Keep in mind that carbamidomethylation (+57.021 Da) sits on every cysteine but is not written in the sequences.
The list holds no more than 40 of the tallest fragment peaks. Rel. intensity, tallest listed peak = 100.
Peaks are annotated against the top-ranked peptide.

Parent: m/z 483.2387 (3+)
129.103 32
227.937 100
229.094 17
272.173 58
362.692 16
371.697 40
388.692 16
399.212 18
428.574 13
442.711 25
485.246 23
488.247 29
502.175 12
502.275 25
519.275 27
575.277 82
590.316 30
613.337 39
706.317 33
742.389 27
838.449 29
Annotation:
- y2, 272.17
- b7-H2O 2+, 362.69
- b7 2+, 371.70
- b5, 485.25
- y4, 488.25
- y5, 575.28
- b6, 613.34
- y6, 706.32
- b7, 742.39
Matches: {"AARGEKEMSSEPR": 0.99}
Modified residues: none
Chemical formula: C57H98N20O22S
Monoisotopic mass: 1446.6885 Da
Precursor mass error: +4.0 ppm
Share of listed intensity explained: 50%
Cleavages seen: 6 of 12
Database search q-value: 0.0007
Neutral mass: 1446.694 Da
Order not shown by the fragments: A1-E5, S10-E11, P12-R13

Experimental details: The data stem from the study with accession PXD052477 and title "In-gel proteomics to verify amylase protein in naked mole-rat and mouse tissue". Species listed for the study: Mus musculus and Heterocephalus glaber. Proteins were cut into peptides with trypsin. Instrument used: Orbitrap Exploris 480. Fragmentation used: HCD.